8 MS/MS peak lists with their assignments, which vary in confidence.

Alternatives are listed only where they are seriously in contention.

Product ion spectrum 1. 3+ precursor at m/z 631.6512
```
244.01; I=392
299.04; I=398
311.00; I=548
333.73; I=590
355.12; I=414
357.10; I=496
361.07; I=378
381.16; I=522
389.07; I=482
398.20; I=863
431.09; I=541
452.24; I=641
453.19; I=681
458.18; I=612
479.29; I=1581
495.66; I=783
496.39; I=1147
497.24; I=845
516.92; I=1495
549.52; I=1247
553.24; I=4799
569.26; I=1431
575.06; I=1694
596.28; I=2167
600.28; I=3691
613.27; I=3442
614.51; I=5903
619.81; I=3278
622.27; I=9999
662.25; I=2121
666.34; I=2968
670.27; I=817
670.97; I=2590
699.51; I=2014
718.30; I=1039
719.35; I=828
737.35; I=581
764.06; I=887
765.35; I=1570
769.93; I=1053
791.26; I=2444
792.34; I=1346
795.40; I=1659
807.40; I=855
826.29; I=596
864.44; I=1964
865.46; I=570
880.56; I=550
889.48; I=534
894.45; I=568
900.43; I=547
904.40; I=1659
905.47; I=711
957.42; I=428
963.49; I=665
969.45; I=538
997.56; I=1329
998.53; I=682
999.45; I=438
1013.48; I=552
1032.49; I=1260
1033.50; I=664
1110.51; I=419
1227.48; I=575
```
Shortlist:
1. K[+4.0251]FSNQETC[+57.0215]VEIGESVR[+6.0201] | confident
Chemical formula: C72[13C]6H123[2H]4N23O29S
Monoisotopic mass: 1891.9343 Da
Bonds covered: 5 of 15
From protein: Ribose-phosphate pyrophosphokinase 1 (PRPS1, P60891)
Fragment matches: 333.73 [y6++] | 398.20 [y7++] | 479.29 [y4-NH3] | 496.39 [y4] | 553.24 [y5] | 569.26 [y10-H2O++] | 614.51 [b10++] | 662.25 [b11-NH3++ or b11-H2O++] | 666.34 [y6] | 670.97 [b11++] | 699.51 [b12++] | 764.06 [y13++ or b13++] | 795.40 [y7] | 807.40 [y14++ or b14++] | 894.45 [y8] | 1227.48 [b10]

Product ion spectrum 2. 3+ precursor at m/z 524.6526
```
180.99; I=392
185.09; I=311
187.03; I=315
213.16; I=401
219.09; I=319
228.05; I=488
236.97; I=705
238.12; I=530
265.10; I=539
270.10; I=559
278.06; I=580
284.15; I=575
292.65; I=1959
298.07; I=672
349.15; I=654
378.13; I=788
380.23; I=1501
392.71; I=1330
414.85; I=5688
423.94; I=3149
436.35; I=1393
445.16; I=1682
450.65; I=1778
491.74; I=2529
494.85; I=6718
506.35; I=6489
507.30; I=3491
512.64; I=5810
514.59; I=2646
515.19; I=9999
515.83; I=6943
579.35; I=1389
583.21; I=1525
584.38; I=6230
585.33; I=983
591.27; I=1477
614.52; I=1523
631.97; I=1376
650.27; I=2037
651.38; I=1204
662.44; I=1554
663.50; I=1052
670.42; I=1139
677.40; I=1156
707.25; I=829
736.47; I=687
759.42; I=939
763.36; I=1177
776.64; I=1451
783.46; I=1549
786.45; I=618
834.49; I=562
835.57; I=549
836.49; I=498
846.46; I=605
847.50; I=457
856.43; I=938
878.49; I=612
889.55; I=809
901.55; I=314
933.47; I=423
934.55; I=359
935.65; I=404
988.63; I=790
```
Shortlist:
1. K[+4.0251]PMSLASGLVPAAPPK[+4.0251] | fairly confident
Chemical formula: C71H114[2H]8N18O19S
Monoisotopic mass: 1570.9356 Da
Bonds covered: 4 of 15
From protein: Microtubule-associated protein 4 (MAP4, P27816)
Fragment matches: 213.16 [b2-NH3] | 292.65 [y6++] | 436.35 [b9-H2O++] | 445.16 [b9++] | 494.85 [b10++] | 506.35 [y11++] | 584.38 [y6] | 585.33 [y6 isotope] | 614.52 [b13++] | 889.55 [b9] | 988.63 [b10]

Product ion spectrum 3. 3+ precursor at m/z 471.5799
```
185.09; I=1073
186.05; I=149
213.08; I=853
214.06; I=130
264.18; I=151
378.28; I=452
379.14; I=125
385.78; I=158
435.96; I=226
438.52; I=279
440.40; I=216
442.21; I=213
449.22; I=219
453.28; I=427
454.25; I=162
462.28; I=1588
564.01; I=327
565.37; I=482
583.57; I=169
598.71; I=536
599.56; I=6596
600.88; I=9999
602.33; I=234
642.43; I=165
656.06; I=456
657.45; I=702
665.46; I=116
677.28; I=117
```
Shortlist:
1. VIAC[+57.0215]DGGGGALGHPK[+4.0251] | fairly confident
Chemical formula: C59H93[2H]4N19O19S
Monoisotopic mass: 1411.7180 Da
Bonds covered: 4 of 14
From protein: NADH dehydrogenase [ubiquinone] iron-sulfur protein 6, mitochondrial (NDUFS6, O75380)
Fragment matches: 185.09 [a2] | 213.08 [b2] | 442.21 [y4] | 565.37 [y12++] | 600.88 [y13++] | 657.45 [y14++]

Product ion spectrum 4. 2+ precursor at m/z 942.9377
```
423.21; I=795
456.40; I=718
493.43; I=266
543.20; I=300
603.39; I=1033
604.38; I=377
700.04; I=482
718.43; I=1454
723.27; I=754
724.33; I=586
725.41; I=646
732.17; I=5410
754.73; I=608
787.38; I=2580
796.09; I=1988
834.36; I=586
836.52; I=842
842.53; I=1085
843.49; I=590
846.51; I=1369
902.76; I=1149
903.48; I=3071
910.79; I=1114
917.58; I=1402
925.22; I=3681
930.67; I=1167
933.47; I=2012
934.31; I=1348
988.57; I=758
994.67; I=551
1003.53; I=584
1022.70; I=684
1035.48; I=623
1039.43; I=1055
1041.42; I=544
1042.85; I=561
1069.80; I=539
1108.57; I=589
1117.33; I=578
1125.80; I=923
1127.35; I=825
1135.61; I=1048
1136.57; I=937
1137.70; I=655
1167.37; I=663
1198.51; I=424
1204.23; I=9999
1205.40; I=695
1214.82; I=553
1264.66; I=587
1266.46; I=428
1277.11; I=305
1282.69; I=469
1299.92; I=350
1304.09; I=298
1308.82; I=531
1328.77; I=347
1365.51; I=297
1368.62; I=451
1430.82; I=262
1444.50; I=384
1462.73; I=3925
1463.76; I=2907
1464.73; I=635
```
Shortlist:
1. FFQPTEM[+15.9949]AAQDFFQR[+6.0201] | confident
Chemical formula: C80[13C]6H119N21O25S
Monoisotopic mass: 1883.8608 Da
Bonds covered: 9 of 14
From protein: AP-2 complex subunit alpha-1 (AP2A1, O95782)
Fragment matches: 423.21 [b3] | 456.40 [y3] | 603.39 [y4 or b5-H2O] | 718.43 [y5] | 732.17 [y12++] | 796.09 [y13++] | 846.51 [y6] | 917.58 [y7] | 988.57 [y8] | 1039.43 [b9] | 1135.61 [y9] | 1136.57 [y9 isotope] | 1282.69 [b11] | 1462.73 [y12] | 1463.76 [y12 isotope]

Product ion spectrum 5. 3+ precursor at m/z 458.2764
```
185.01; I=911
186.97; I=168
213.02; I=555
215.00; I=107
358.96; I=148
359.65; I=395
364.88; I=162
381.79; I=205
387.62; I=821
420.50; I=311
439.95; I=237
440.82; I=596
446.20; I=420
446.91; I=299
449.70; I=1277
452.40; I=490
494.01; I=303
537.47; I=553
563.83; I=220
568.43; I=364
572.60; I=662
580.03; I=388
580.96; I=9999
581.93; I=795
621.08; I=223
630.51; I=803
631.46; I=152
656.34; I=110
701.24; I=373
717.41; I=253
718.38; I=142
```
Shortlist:
1. LVSSHK[+4.0251]PVQNQK[+4.0251] | fairly confident
Chemical formula: C59H93[2H]8N19O18
Monoisotopic mass: 1371.8074 Da
Bonds covered: 5 of 11
From protein: Aurora kinase A (AURKA, O14965)
Fragment matches: 185.01 [a2] | 213.02 [b2] | 387.62 [y10+++] | 452.40 [parent-H2O+++] | 494.01 [y8++] | 537.47 [y9++] | 580.96 [y10++] | 630.51 [y11++] | 656.34 [b6] | 717.41 [y6] | 718.38 [y6 isotope]

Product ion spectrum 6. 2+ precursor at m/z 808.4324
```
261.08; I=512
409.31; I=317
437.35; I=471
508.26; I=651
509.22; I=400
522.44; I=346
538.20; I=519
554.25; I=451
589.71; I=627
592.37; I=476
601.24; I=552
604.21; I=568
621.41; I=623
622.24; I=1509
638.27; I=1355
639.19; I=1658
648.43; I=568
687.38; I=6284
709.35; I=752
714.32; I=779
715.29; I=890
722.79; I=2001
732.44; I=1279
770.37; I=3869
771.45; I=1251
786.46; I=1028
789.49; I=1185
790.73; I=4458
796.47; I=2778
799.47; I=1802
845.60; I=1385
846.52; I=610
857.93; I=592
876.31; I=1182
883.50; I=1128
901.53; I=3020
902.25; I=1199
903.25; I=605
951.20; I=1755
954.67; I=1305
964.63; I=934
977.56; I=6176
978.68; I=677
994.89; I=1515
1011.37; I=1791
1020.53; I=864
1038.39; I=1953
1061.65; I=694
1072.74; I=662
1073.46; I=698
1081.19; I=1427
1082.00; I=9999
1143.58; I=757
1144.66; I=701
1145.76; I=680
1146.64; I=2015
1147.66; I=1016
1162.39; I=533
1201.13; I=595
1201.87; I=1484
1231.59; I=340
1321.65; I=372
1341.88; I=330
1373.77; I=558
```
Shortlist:
1. GNAPEGLPQLMEVVR[+6.0201] | leaning
Fragment matches: 622.24 [b7-NH3 or y5-NH3] | 639.19 [b7 or y5] | 687.38 [y12++] | 722.79 [y13++] | 799.47 [parent-H2O++] | 977.56 [y8] | 978.68 [y8 isotope] | 1072.74 [y9-H2O] | 1073.46 [y9-NH3] | 1373.77 [y12]

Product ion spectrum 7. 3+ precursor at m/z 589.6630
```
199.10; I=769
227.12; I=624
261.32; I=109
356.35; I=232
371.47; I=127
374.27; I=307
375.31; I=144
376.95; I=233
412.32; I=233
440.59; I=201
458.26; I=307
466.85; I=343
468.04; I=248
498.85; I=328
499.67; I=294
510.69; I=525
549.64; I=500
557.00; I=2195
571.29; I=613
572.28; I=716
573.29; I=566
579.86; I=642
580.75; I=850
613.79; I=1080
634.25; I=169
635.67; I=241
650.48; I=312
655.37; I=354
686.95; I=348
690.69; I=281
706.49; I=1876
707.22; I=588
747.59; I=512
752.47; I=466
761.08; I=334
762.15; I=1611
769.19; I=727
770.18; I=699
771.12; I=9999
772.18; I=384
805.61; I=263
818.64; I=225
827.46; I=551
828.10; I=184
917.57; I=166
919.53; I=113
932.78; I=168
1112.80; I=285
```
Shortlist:
1. LIEWLPQNDLLGHSK[+4.0251] | confident
Chemical formula: C81H123[2H]4N21O23
Monoisotopic mass: 1765.9665 Da
Bonds covered: 6 of 14
From protein: 2-hydroxyacylsphingosine 1-beta-galactosyltransferase (UGT8, Q16880)
Fragment matches: 199.10 [a2] | 227.12 [b2] | 356.35 [b3] | 557.00 [y10++] | 613.79 [y11++] | 655.37 [b5] | 706.49 [y12++] | 752.47 [b6] | 762.15 [y13-H2O++] | 771.12 [y13++] | 827.46 [y14++]

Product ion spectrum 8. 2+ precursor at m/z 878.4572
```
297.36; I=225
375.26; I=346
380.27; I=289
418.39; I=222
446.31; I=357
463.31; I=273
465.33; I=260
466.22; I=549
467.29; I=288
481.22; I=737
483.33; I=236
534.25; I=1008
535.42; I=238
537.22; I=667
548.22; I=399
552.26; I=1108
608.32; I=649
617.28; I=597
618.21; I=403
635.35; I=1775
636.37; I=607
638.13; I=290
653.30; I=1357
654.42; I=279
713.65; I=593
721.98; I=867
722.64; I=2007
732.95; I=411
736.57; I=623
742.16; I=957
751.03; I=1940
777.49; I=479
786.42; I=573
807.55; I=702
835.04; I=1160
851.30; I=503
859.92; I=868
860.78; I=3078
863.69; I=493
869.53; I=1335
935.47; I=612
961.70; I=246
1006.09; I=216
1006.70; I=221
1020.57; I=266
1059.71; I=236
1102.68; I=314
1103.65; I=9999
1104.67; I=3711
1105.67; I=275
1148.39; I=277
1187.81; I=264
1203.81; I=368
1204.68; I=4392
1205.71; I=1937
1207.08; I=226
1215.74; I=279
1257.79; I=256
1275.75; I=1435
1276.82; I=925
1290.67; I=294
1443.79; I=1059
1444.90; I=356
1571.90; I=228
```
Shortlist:
1. SPAGPAATPAQAQAASTPR[+6.0201] | confident
Chemical formula: C67[13C]6H120N24O26
Monoisotopic mass: 1754.9007 Da
Bonds covered: 13 of 18
From protein: Treacle protein (TCOF1, Q13428)
Fragment matches: 463.31 [b6-H2O] | 466.22 [y4] | 481.22 [b6] | 534.25 [b7-H2O] | 535.42 [b7-H2O isotope] | 537.22 [y5] | 552.26 [b7] | 608.32 [y6] | 635.35 [b8-H2O] | 636.37 [b8-H2O isotope] | 653.30 [b8] | 654.42 [b8 isotope] | 722.64 [y15++] | 742.16 [y16-H2O++] | 751.03 [y16++] | 786.42 [y17++] | 807.55 [y8] | 835.04 [y18++] | 869.53 [parent-H2O++] | 935.47 [y9] | 1020.57 [b12] | 1103.65 [y11] | 1104.67 [y11 isotope] | 1204.68 [y12] | 1205.71 [y12 isotope] | 1257.79 [y13-H2O] | 1275.75 [y13] | 1276.82 [y13 isotope] | 1290.67 [b15] | 1443.79 [y15] | 1444.90 [y15 isotope] | 1571.90 [y17]

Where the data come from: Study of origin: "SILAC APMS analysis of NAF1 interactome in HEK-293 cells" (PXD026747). In terms of species, the sample is from Homo sapiens. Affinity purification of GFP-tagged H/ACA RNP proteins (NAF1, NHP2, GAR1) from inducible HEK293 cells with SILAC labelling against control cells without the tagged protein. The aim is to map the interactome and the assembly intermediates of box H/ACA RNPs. Proteolytic enzyme: trypsin. Source instrument: LTQ Orbitrap Elite. The fragment scans are low resolution (about ±0.5 m/z).